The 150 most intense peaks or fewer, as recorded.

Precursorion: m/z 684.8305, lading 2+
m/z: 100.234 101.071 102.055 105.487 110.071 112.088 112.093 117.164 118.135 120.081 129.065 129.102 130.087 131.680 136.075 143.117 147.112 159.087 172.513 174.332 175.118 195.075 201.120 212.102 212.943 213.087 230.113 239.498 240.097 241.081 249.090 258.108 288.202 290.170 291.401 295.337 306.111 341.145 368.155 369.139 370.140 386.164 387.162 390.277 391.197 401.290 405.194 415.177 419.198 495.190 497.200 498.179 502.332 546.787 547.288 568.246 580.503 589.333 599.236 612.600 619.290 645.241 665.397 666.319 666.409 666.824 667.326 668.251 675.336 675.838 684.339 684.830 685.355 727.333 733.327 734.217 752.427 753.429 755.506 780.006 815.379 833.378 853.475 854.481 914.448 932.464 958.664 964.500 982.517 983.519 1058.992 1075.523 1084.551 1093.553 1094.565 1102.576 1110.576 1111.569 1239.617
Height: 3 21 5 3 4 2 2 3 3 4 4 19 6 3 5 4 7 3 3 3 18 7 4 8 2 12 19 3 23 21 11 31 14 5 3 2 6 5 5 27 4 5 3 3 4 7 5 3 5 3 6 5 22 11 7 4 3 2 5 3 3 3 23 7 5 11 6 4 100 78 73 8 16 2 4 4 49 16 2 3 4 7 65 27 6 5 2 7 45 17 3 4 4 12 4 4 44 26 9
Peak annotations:
| m/z | ion |
|---|---|
| 175.118 | y1 |
| 288.202 | y2 |
| 401.290 | y3 |
| 502.332 | y4 |
| 665.397 | y5 |
| 752.427 | y6 |
| 853.475 | y7 |
| 982.517 | y8 |
| 1110.576 | y9 |
| 1239.617 | y10 |
| 258.108 | b2 |
| 386.164 | b3 |
| 964.500 | y8-H2O |
| 1093.553 | y9-NH3 |
| 546.787 | y9-H2O++ |
| 240.097 | b2-H2O |
| 241.081 | b2-NH3 |
| 368.155 | b3-H2O |
| 369.139 | b3-NH3 |
| 497.200 | b4-H2O |
| 498.179 | b4-NH3 |
| 101.071 | a1 |
| 230.113 | a2 |
| 675.336 | precursor-H2O++ |
| 684.339 | precursor++ |
| 102.055 | immonium E |
| 112.088 | immonium R-NH3 |
| 136.075 | immonium Y |
| 370.140 | b3-NH3 13C |
| 547.288 | y9-H2O++ 13C |
| 675.838 | precursor-H2O++ 13C |
| 753.429 | y6 13C |
| 854.481 | y7 13C |
| 983.519 | y8 13C |
| 1094.565 | y9-NH3 13C |
Suggested sequence: QEQETSYTILR picked at isotope +1 (prob. 0.90)
Modifications: none | Matched intensity: 72% | Cleavages seen: 10 of 10 | Protein: Ephrin type-A receptor 3 (EPHA3, P29320) | Position in protein: 478-488 | Organism: Homo sapiens | Measured neutral mass: 1367.646 Da (M+1 peak) | Order taken from the database: none

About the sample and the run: The biological source of the sample is Homo sapiens. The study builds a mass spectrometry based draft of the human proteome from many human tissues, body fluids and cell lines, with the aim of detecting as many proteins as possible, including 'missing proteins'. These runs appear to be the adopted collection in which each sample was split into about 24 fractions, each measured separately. Digestion was done with trypsin. Fragmented by HCD.